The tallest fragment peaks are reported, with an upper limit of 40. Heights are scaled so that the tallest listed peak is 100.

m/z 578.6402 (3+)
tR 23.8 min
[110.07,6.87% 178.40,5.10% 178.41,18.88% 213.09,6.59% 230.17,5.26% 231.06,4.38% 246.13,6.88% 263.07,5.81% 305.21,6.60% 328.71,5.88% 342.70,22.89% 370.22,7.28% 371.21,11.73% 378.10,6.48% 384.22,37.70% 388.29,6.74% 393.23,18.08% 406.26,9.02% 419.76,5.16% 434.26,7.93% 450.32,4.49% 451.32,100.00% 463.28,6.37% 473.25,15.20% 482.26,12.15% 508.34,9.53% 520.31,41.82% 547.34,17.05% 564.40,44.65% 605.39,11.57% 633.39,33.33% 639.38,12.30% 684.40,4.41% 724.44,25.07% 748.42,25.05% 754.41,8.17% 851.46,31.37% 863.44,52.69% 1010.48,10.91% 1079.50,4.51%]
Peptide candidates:
1) [TMTpro]-TGGIDDM[Oxidation]C[Carbamidomethyl]LK[TMTpro] - 99%
Modified residues: a TMTpro tag on the N-terminus, oxidation on M7, carbamidomethylation on C8 and a TMTpro tag on K10
Molecular formula: C60[13C]14H126N14[15N]4O24S2
Calculated monoisotopic mass: 1732.8985 Da
Explained intensity: 57%
Bonds covered: 9 of 9
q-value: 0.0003
Specificity: one end was not made by the enzyme
Order taken from the database: none
Ions assigned: [(451.32, "y1"), (564.40, "y2"), (724.44, "y3"), (406.26, "b1"), (463.28, "b2"), (520.31, "b3"), (633.39, "b4"), (748.42, "b5"), (863.44, "b6"), (1010.48, "b7"), (605.39, "a4"), (231.06, "int DD"), (263.07, "int DM[Oxidation]"), (378.10, "int DDM[Oxidation]"), (305.21, "tag ion")]

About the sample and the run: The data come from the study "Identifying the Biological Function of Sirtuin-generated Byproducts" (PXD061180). Derived from Homo sapiens. The sample: strain: HCT116; material: cell lysate; extract: soluble fraction after 48-58 °C heat gradient; multiplexed treatments: water control, O-acetyl-ADP-ribose, ADP-ribose, nicotinamide, NAD, AMP (1 mM each). Digestion protease: trypsin. How were the spectra acquired? On Orbitrap Fusion Lumos, using HCD.